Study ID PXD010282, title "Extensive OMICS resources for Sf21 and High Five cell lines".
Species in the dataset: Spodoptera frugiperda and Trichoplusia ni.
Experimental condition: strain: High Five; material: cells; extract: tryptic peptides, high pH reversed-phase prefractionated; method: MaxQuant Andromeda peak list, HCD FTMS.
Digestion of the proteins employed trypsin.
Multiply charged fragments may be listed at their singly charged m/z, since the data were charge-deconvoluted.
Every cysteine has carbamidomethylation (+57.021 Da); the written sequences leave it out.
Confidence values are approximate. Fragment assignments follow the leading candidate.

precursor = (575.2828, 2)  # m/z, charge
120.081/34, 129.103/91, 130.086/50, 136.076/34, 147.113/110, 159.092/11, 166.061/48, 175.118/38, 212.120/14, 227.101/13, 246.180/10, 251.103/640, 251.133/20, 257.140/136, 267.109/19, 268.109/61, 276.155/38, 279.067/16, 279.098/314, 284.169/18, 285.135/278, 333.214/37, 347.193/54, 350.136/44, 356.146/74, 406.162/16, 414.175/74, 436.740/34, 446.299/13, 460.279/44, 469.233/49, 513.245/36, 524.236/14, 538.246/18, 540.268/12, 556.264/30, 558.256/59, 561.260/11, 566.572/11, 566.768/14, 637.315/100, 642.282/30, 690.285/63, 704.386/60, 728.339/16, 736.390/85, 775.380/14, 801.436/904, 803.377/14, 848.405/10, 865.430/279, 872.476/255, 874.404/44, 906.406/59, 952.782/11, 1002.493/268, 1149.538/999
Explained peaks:
immonium F: 120.081
y1-H2O: 129.103
y1-NH3: 130.086
y1: 147.113
a2: 257.140
y2: 276.155
b2: 285.135
y3: 347.193
int EFE: 406.162
b3: 414.175
y4: 460.279
precursor-NH3++: 566.768
b5: 690.285
y6: 736.390
a6: 775.380
b6: 803.377
y7-NH3: 848.405
y7: 865.430
b7: 874.404
y8: 1002.493
Proposed sequence: FHEFEIAEK, 0.99
Modifications: none
Molecular formula: C54H76N12O16
Mass error: +0.7 ppm
Explained intensity: 29%
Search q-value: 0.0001
Measured neutral mass: 1148.551 Da